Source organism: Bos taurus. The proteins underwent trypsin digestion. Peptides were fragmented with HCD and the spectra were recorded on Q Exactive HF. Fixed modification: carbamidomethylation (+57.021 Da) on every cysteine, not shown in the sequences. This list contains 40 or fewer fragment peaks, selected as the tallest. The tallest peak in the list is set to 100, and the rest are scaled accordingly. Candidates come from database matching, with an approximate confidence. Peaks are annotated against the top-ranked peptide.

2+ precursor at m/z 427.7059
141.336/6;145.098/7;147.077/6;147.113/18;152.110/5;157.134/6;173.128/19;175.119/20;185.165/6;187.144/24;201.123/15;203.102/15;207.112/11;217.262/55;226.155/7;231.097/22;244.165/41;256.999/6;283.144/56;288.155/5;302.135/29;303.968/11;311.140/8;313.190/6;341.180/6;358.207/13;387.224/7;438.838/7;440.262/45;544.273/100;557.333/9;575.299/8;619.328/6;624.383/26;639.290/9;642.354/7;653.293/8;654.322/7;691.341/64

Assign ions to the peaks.
y1 147.113, y2-18 226.155, y2 244.165, a2 283.144, b2 311.140, y3-17 341.180, y3 358.207, y5 544.273, y6 691.341

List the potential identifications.
  YFGENPK | 99%